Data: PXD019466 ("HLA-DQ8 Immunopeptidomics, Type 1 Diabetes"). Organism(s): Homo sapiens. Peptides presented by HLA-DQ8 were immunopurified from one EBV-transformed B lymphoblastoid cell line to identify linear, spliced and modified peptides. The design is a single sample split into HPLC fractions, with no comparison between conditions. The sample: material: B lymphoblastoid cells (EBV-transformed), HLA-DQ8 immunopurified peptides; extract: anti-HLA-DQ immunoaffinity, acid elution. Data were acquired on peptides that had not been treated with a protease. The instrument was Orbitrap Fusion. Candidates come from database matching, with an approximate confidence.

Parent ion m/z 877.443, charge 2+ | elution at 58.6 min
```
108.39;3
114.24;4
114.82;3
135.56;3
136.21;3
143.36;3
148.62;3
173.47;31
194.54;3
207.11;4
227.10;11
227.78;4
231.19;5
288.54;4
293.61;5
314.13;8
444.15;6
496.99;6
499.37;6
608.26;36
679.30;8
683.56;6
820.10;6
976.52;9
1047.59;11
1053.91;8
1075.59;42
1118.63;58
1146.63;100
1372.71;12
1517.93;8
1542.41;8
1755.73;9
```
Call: IRSLYQSAGVAPESFE
Assignment confidence: strong, 90%
Not ruled out: n/a
Modified residues: none
Molecular formula: C78H120N20O26
Intensity explained: 68%
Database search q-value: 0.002
Organism: Homo sapiens
Explained peaks:
b11: 1146.63
a11: 1118.63
b10: 1075.59
y5: 608.26
b13: 1372.71
internal PE: 227.10
a10: 1047.59
b9: 976.52
y6: 679.30
internal PES: 314.13